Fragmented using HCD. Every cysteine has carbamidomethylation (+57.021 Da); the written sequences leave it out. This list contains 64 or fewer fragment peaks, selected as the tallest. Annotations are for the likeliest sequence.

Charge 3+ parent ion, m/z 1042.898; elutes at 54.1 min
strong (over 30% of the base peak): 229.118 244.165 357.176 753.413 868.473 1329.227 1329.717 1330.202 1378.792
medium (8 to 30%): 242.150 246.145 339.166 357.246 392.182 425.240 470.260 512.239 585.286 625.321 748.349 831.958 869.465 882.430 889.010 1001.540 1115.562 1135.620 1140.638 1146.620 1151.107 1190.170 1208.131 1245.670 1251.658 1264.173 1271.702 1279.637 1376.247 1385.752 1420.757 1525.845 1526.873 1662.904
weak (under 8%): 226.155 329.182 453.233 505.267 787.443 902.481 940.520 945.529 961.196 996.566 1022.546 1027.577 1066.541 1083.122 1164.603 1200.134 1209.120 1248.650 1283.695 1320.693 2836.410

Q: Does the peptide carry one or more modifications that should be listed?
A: Yes, the peptide has deamidation on N1.

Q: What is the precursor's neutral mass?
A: The calculation (m/z − 1.00728) × 3 returns 3125.672 Da.

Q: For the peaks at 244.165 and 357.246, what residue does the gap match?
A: The gap equals 113.081 and corresponds to leucine or isoleucine (L/I), which has a residue mass of 113.084.

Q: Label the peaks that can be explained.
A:
* 226.155 = y2-H2O+
* 229.118 = b2+
* 242.150 = LQ internal
* 244.165 = y2+
* 329.182 = a3+
* 339.166 = b3-H2O+
* 357.176 = b3+
* 357.246 = y3+
* 392.182 = LDY internal
* 453.233 = b4-NH3+
* 470.260 = b4+
* 505.267 = DLYL internal
* 585.286 = b5+
* 625.321 = PGEEVI internal
* 748.349 = b6+
* 753.413 = y7-H2O+
* 831.958 = y15++
* 868.473 = y8+
* 996.566 = y9+
* 1083.122 = y19++
* 1140.638 = y20++
* 1190.170 = y21++
* 1271.702 = y22++
* 1320.693 = y23-NH3++
* 1329.227 = y23++
* 1329.717 = y23++ iso1
* 1378.792 = y13+
* 1385.752 = y24++
* 1525.845 = y14+
* 1662.904 = y15+

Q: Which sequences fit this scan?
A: N[Deamidated]LQLDYVDLYLIHFPVSVKPGEEVIPK
Confidence in the match: 0.98

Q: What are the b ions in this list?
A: b2, b3, b4, b5 and b6.

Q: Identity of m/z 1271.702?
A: The identity of the m/z 1271.702 peak is y22++: the last 22 residues (YVDLYLIHFPVSVKPGEEVIPK), charge 2+.

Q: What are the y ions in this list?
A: y2, y3, y8, y9, y13, y14, y15, y19, y20, y21, y22, y23 and y24.

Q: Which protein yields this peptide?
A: Aldo-keto reductase family 1 member C1 (AKR1C1, Q04828), residues 105 to 131; the same sequence is also encoded elsewhere (other genes: 1).